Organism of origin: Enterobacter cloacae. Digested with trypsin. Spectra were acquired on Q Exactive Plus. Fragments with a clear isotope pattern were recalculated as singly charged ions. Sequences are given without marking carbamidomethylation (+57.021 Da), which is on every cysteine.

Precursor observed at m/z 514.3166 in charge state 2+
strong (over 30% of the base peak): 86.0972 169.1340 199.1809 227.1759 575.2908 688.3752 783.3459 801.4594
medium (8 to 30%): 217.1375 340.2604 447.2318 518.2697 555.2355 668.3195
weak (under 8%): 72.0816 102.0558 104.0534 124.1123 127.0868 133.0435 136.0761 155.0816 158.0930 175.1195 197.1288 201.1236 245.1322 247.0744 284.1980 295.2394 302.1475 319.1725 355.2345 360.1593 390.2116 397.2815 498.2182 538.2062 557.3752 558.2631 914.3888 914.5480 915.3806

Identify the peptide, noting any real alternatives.
1. LILIGAGASGR, 99%

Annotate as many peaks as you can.
575.29: y7
86.10: imm. L/I
199.18: a2
227.18: b2
801.46: y9
688.38: y8
340.26: b3
447.23: y5
518.27: y6
175.12: y1
284.20: int LIG
558.26: y7-NH3
390.21: y4
355.23: int LIGA
158.09: y1-NH3
914.55: y10
397.28: int ILIG
302.15: y3-NH3
319.17: y3

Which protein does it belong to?
N-acetylmuramic acid 6-phosphate etherase (HWQ14_13295, A0A7H8UGI7), residues 67 to 77.